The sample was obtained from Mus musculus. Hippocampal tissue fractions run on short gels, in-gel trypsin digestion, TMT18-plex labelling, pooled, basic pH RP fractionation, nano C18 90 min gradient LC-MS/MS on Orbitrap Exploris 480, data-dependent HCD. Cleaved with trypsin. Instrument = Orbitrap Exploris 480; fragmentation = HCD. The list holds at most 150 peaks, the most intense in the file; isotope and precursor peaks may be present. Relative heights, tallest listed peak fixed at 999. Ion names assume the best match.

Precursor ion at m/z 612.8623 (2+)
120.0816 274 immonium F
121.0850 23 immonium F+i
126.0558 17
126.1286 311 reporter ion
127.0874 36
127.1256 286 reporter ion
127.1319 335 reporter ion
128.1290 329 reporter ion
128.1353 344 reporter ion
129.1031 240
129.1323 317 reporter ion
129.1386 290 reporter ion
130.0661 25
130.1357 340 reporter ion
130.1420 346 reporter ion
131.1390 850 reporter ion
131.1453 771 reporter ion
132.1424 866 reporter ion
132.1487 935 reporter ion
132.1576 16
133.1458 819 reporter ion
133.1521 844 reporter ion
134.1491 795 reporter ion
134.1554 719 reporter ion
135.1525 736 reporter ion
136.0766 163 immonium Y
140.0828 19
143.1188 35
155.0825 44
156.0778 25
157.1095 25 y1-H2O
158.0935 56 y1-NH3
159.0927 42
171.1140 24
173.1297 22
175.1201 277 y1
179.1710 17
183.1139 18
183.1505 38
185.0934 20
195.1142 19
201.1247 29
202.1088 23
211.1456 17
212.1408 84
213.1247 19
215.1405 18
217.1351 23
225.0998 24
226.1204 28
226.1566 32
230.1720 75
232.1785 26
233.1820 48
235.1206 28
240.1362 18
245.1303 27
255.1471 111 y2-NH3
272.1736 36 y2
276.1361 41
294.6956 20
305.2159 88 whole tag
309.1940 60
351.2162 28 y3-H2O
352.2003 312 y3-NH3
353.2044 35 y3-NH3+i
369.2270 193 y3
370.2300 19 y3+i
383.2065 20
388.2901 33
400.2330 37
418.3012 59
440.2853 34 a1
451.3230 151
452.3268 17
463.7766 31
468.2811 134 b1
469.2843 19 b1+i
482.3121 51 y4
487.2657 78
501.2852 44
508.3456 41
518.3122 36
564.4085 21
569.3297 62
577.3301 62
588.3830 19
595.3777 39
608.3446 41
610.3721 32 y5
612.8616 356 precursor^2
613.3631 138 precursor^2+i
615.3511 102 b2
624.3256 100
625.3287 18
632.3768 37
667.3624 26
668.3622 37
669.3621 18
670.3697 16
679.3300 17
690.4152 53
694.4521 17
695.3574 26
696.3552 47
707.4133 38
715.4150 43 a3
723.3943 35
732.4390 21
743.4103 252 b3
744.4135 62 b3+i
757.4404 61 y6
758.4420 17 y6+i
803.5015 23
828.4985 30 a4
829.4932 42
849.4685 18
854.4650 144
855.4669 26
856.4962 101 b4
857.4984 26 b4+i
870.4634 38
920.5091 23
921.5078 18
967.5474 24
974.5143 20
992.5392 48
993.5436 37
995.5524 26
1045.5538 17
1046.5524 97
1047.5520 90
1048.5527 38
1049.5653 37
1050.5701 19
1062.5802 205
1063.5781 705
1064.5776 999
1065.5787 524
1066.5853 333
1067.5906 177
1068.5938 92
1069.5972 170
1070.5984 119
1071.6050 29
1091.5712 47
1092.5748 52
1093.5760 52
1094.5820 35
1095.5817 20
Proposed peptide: (+304.21)-YFQLPPR, secure, 99%
Mods: a TMTpro tag on the N-terminus; Theoretical neutral mass: 1223.6987 Da; Precursor mass error: +9.2 ppm; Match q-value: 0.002; Protein match: SH3 and multiple ankyrin repeat domains protein 1 (Shank1, D3YZU1); Neutral mass: 1223.710 Da